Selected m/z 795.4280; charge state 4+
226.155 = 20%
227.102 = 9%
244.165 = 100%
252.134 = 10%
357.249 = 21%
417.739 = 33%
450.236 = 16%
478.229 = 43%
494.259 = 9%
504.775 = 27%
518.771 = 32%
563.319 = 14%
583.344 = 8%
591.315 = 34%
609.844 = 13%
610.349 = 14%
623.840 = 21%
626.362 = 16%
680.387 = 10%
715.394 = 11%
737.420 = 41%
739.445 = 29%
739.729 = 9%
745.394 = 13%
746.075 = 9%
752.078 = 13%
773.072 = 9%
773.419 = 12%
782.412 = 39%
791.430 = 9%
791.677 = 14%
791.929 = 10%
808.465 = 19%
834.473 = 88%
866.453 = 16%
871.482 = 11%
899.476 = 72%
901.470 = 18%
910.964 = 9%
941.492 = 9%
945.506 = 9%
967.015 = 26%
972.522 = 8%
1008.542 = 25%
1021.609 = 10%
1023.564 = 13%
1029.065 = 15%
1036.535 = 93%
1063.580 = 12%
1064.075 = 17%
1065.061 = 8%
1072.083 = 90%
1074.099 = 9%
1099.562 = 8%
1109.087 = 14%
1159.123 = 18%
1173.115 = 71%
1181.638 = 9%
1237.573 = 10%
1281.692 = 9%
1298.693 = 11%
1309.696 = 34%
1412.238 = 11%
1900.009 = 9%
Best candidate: LREQVLC(cam)HPLLEDRLALC(cam)QPPGPELPK - secure
Mass error: +1.2 ppm
Matched intensity: 72%
Protein's organism: Homo sapiens
Measured neutral mass: 3177.683 Da
Stretches of unproven order: L1-V5, E12-A16, P21-G22, P23-E24, P26-K27
Annotated peaks: 226.155 y2-H2O; 227.102 internal PE; 244.165 y2; 252.134 internal PPG; 357.249 y3; 417.739 y8++; 478.229 internal PPGPE; 494.259 internal PGPEL; 518.771 b8++; 583.344 y5; 591.315 internal PPGPEL; 623.840 b10++; 626.362 b5; 680.387 b11++; 737.420 y7; 739.445 b6; 739.729 b18+++; 782.412 b19+++; 834.473 y8; 871.482 a7; 899.476 b7; 901.470 y16-H2O++; 941.492 b24+++; 945.506 y9-NH3; 967.015 y17++; 972.522 b16++; 1008.542 a8; 1023.564 y18++; 1029.065 b17++; 1036.535 b8; 1072.083 y19++; 1109.087 b18++; 1173.115 b19++

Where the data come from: The biological material was derived from Homo sapiens. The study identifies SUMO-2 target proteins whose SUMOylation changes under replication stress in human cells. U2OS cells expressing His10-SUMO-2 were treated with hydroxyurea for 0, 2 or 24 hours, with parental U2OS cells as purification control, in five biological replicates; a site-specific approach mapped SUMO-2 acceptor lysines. Experimental condition: strain: U2OS; treatment: hydroxyurea; time: 24 h; extract: His10-SUMO-2 conjugate purification (denaturing). Peptides were produced with trypsin as the protease. Tandem mass spectra were obtained by HCD.